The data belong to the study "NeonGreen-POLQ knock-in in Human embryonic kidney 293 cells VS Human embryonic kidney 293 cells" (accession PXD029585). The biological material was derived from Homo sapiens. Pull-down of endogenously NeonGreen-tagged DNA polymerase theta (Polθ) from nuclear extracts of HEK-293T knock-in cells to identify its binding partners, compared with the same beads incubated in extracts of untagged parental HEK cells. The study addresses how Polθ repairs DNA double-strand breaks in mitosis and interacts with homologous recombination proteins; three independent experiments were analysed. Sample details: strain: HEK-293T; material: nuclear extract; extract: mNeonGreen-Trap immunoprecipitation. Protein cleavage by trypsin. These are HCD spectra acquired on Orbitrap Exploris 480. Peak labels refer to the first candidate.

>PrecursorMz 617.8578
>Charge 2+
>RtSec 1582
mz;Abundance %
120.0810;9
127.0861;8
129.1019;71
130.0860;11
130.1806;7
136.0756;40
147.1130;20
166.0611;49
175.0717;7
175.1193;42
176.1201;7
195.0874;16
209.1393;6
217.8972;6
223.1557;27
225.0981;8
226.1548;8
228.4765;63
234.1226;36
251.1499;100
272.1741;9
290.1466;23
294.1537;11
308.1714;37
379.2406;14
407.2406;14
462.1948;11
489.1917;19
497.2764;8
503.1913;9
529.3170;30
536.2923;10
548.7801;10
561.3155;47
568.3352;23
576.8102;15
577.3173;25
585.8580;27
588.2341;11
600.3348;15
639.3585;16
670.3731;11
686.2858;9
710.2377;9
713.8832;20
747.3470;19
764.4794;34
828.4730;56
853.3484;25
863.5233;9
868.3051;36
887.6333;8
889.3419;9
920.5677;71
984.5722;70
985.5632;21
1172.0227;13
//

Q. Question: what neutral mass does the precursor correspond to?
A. Applying (m/z − 1.00728) × 2 yields 1233.701 Da.

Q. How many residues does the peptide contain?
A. Number of residues: 11.

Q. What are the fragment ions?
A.
129.1019	y1-H2O+
130.0860	y1-NH3+
147.1130	y1+
223.1557	a2+
251.1499	b2+
294.1537	int. HGV
308.1714	b3+
407.2406	b4+
529.3170	y10-CH4SO++
536.2923	b10-NH3++
561.3155	y10++
585.8580	precursor-CH4SO++
764.4794	y7-CH4SO+
828.4730	y7+
920.5677	y9-CH4SO+
984.5722	y9+

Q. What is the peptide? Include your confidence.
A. LHGVPRPLAM[Oxidation]K (0.99)

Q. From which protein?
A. Transcription factor GATA-5 (GATA5, Q9BWX5), residues 273 to 283 (shared; other genes: 1).

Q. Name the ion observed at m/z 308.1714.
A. The peak at m/z 308.1714 is assigned to b3+, which represents the first 3 residues (LHG), charge 1+.

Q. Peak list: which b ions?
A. b2, b3 and b4.

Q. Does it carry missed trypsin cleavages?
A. Zero missed sites.